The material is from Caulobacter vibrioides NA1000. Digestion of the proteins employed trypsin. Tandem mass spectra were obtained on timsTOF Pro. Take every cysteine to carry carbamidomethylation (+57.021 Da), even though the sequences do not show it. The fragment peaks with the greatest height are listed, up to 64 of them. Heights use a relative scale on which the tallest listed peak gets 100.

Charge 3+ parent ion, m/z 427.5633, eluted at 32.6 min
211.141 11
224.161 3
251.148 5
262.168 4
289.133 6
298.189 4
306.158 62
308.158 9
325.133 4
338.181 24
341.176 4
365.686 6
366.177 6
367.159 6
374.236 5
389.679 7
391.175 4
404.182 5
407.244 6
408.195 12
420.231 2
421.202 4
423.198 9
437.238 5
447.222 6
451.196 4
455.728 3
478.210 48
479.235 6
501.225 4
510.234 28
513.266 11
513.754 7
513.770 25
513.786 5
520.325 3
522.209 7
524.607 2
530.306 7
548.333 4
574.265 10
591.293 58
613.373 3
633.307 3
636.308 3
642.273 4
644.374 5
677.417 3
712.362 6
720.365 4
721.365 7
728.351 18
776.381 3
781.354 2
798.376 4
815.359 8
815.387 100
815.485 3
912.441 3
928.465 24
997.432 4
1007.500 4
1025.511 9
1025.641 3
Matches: {"VGVPISHLGDMR": "very high"}
Elemental formula: C55H93N17O16S
Error: -2.0 ppm
Intensity explained: 59%
Bond coverage: 7 of 11
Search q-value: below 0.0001
Protein: Methylmalonyl-CoA mutase MeaA-like protein (CCNA_03177, A0A0H3CCK3)
Protein positions: 69-80
Taxon: Caulobacter vibrioides
Residues the ladder does not order: V1-V3, G9-D10, M11-R12
Ions assigned:
mz,ion
306.158,y2
478.210,y4
591.293,y5
728.351,y6
815.387,y7
408.195,y7²⁺
928.465,y8
1025.511,y9
513.266,y9²⁺
289.133,y2-NH3
574.265,y5-NH3
455.728,y8-H2O²⁺
1007.500,y9-H2O
251.148,internal-HL
338.181,internal-ISH
423.198,internal-HLGD